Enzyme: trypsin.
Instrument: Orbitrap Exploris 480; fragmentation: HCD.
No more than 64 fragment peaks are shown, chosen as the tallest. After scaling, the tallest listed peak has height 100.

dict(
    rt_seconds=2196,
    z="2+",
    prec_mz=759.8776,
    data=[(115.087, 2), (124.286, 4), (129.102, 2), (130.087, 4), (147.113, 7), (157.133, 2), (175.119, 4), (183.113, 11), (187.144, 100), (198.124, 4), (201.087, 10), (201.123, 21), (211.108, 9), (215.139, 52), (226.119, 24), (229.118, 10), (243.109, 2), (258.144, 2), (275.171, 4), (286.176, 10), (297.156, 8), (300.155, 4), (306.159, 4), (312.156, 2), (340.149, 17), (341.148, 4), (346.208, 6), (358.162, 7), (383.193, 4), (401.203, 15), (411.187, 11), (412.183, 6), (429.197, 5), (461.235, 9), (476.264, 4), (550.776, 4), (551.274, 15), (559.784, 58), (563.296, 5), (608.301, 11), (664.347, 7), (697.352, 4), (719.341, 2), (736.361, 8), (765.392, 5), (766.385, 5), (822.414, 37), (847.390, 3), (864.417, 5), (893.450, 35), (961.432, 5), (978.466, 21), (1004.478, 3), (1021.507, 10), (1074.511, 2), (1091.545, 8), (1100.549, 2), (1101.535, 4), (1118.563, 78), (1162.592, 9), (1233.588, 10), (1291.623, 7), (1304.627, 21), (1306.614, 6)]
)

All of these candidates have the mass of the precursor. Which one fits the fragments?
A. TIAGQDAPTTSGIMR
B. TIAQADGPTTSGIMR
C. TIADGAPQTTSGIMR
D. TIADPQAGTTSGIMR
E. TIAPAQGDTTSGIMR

TIADPQAGTTSGIMR, candidate D.

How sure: 90%
Matched peaks: y1 175.119, a2 187.144, internal-PQ-CO 198.124, b2 215.139, internal-PQ 226.119, internal-SGI 258.144, b3 286.176, internal-PQA 297.156, internal-IAD 300.155, y2 306.159, internal-DPQ 341.148, b4 401.203, internal-ADPQ 412.183, y4 476.264, y11-H2O^2 550.776, y11-NH3^2 551.274, y11^2 559.784, y5 563.296, b6-H2O 608.301, y6 664.347, b7 697.352, b8-H2O 736.361, y7 765.392, y8 822.414, y9 893.450, y10-NH3 1004.478, y10 1021.507, y11-H2O 1100.549, y11-NH3 1101.535, y11 1118.563, y12 1233.588, y13 1304.627